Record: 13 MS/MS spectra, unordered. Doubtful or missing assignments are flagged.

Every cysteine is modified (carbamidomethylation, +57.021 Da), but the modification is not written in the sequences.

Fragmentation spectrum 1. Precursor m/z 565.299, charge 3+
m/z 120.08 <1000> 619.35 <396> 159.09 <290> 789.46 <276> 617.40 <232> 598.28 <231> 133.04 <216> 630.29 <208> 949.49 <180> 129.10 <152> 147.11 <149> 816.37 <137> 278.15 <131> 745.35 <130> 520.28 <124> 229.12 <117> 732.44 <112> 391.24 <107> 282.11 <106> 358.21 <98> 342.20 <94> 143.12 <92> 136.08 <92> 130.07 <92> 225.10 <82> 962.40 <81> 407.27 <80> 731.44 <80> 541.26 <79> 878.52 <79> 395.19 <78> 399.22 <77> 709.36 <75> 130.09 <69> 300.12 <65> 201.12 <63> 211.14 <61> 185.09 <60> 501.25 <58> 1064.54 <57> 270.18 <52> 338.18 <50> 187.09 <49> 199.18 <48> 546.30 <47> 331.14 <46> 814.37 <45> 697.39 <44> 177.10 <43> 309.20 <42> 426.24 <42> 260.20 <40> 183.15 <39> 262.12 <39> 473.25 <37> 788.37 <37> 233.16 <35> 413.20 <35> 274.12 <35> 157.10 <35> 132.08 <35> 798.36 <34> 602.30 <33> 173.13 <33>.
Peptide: unknown

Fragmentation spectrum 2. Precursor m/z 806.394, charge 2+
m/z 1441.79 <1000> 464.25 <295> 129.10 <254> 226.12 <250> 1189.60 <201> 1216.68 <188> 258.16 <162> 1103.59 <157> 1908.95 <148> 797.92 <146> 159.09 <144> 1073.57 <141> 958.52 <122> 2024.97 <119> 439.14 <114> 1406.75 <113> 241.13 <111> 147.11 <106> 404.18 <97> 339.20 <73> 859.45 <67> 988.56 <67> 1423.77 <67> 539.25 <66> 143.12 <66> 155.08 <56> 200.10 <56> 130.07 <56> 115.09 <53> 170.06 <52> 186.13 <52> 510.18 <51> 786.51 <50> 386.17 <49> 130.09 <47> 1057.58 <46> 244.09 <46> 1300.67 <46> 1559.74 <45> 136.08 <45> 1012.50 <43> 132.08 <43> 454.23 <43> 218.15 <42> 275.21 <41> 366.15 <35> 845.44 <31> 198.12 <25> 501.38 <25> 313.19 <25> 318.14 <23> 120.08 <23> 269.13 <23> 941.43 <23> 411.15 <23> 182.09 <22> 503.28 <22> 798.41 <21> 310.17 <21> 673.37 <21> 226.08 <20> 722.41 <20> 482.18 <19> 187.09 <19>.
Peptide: unknown

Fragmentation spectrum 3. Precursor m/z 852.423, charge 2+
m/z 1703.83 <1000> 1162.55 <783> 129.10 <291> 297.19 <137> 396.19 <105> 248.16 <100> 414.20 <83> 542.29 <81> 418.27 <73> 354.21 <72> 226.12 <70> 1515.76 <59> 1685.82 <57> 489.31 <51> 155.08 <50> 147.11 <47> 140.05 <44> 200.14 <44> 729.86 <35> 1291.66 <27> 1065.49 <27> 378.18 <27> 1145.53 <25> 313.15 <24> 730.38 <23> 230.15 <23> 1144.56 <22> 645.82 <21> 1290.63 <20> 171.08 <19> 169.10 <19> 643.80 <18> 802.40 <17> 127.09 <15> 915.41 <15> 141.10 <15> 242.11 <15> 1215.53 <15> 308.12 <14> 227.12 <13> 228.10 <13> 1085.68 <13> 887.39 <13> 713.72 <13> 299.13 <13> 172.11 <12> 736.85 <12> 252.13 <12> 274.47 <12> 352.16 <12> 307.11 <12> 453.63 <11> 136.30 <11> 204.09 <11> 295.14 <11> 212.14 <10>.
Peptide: GEAGVKGDKGDQGVMGAK (toss-up, 40%) / anything else (toss-up, 60%)
Peak labels: 129.10 (y1-H2O) | 147.11 (y1) | 200.14 (y2-H2O) | 396.19 (b5-H2O) | 414.20 (b5) | 542.29 (b6) | 645.82 (y13²⁺) | 1145.53 (y12-NH3) | 1162.55 (y12) | 1290.63 (y13) | 1703.83 (precursor)

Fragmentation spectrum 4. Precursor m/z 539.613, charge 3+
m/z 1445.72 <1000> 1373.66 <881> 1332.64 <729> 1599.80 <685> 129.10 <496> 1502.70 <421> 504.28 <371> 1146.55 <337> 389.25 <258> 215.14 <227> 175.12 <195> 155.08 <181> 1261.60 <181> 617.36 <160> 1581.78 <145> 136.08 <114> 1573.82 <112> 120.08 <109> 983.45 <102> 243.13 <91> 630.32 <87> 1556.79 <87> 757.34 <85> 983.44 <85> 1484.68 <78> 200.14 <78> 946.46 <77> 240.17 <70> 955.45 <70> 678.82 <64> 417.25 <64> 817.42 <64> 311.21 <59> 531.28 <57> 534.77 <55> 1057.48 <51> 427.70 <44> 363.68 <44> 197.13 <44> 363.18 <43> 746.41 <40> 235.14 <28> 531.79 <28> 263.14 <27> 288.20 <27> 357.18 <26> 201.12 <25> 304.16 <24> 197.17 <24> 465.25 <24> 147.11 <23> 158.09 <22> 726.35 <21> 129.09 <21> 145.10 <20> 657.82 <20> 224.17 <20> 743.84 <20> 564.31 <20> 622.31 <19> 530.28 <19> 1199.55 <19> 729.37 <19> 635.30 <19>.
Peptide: unassigned

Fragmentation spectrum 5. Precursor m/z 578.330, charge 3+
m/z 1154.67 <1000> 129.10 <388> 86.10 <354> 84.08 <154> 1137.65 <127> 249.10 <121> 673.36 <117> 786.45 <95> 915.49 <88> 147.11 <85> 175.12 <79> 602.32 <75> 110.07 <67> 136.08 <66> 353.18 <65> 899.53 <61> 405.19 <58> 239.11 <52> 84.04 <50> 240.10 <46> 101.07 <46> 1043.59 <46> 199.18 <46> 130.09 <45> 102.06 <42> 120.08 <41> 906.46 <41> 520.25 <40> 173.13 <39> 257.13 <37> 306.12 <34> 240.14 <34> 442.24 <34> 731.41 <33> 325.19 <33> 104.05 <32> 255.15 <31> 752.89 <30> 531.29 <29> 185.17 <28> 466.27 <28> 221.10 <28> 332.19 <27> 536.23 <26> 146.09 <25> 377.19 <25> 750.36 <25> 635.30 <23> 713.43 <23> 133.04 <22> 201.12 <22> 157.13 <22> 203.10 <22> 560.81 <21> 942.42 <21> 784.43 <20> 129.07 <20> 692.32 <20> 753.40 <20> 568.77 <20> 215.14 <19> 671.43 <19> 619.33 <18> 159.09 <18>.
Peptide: unknown

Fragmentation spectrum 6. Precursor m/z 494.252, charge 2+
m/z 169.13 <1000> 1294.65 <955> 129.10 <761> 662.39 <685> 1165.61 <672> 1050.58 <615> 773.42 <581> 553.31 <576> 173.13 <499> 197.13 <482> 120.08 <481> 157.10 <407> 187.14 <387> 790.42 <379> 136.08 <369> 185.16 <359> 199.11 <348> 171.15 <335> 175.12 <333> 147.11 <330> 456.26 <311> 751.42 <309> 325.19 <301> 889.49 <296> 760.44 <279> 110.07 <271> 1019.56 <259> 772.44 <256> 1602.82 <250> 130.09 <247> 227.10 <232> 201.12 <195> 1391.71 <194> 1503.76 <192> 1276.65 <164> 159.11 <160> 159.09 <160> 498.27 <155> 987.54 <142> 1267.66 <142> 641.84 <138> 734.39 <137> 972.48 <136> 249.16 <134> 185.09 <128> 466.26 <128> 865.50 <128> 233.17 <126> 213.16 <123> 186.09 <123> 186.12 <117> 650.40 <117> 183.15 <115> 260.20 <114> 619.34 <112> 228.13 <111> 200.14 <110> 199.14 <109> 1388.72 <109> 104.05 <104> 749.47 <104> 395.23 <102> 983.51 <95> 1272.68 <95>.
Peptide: no peptide assigned

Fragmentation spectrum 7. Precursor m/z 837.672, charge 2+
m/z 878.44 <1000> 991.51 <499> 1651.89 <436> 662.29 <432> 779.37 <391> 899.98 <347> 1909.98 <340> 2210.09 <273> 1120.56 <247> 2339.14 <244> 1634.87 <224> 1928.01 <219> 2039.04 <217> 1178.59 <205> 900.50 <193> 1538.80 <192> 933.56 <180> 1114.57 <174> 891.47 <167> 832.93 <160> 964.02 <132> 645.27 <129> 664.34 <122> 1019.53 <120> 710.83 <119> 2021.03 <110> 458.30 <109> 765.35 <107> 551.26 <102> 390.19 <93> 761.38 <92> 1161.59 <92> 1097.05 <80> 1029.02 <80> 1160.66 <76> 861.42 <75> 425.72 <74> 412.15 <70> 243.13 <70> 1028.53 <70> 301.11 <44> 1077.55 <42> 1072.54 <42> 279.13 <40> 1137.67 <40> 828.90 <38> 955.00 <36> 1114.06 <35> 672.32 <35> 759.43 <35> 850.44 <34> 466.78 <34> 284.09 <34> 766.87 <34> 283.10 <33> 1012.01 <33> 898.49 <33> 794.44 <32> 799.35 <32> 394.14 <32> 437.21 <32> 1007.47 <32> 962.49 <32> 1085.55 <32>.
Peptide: no reliable match

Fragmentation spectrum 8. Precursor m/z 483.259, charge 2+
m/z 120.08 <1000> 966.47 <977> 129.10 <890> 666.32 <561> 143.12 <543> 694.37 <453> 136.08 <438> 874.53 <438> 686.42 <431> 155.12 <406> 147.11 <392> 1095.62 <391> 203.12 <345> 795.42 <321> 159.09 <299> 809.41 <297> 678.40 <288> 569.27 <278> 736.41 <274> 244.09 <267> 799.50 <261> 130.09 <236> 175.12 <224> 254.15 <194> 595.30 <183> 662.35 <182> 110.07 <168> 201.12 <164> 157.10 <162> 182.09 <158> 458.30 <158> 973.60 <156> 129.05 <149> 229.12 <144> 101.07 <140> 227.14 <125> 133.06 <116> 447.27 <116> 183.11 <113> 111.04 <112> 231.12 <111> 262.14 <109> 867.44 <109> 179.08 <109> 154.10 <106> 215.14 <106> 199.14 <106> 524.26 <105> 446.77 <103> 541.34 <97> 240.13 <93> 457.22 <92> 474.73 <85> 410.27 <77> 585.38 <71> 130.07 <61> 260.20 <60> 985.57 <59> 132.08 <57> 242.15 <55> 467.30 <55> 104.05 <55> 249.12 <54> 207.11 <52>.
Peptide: GVFTEWVK (toss-up, 50%) / anything else (toss-up, 50%)
Peak labels: 120.08 (Imm-F) | 129.10 (a2) | 130.09 (y1-NH3) | 147.11 (y1) | 157.10 (b2) | 159.09 (Imm-W) | 662.35 (y5) | 809.41 (y6)

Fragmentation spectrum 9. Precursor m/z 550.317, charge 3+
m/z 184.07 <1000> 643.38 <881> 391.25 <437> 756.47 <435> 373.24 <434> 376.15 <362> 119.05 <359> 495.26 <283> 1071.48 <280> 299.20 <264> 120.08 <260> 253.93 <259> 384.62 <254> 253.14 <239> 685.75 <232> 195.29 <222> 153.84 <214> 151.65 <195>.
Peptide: unknown

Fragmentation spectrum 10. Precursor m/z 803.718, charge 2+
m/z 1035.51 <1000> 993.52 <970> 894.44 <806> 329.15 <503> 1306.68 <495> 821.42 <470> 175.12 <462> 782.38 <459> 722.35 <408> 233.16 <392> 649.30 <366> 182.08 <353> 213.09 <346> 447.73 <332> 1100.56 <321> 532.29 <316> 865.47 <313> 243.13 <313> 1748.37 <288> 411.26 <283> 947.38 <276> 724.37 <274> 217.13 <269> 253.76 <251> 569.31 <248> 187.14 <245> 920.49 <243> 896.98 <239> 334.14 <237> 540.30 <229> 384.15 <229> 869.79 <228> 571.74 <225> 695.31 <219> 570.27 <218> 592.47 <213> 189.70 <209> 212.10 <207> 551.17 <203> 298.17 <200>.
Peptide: unknown

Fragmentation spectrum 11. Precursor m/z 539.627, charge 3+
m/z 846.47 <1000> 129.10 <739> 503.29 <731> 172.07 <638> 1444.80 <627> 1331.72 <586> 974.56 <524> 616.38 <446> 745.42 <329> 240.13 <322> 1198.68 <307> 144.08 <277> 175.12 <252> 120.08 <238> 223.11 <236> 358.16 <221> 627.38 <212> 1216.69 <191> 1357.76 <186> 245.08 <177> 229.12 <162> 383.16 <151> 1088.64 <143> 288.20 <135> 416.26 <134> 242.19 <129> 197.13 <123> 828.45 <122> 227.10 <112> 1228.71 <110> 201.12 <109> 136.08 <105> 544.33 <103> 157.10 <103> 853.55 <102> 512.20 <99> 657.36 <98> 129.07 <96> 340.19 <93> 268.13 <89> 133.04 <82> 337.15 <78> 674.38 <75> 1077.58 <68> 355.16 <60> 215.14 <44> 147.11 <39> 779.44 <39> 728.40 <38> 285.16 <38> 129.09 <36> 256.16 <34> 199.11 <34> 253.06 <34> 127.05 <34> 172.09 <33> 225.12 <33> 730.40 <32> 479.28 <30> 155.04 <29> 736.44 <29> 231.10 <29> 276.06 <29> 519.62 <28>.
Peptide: unidentified

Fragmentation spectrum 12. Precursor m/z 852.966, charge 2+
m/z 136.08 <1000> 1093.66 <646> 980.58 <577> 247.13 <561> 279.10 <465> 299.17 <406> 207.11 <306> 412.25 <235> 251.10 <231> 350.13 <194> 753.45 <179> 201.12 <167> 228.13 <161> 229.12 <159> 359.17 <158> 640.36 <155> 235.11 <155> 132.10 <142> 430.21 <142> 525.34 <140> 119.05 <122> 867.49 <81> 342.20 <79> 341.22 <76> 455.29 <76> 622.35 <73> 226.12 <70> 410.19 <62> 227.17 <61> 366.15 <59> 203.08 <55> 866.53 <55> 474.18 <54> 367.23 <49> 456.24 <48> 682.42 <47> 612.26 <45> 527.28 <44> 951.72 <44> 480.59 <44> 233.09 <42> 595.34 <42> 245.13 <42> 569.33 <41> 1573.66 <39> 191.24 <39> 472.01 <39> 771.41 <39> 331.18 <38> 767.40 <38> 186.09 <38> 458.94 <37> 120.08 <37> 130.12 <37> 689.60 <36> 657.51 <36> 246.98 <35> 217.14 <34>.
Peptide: no reliable match

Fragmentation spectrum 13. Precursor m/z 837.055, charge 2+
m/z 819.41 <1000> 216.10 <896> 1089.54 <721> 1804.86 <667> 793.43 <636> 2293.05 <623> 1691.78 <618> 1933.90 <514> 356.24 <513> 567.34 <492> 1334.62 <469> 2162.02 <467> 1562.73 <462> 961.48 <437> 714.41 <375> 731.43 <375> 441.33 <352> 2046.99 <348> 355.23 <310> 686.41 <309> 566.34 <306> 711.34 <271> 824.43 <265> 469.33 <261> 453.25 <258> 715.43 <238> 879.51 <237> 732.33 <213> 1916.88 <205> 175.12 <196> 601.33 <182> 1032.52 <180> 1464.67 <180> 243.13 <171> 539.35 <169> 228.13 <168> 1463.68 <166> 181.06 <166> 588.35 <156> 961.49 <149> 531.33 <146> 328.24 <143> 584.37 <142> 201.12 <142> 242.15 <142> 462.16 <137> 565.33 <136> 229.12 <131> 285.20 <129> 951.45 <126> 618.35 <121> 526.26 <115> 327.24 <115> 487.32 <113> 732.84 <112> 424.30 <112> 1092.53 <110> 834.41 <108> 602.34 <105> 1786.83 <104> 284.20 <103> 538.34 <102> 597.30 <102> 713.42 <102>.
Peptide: none found

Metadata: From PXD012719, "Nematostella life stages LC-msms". The material is from Nematostella vectensis. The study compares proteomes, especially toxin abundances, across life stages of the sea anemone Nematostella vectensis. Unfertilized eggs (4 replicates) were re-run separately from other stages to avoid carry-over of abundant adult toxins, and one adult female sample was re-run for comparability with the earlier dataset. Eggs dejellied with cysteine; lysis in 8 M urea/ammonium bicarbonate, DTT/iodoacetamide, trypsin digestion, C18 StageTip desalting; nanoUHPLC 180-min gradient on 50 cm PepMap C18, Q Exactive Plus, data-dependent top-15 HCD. Digest: trypsin. These are deconvoluted peaks, so an ion of higher charge, the precursor included, can appear at its 1+ m/z.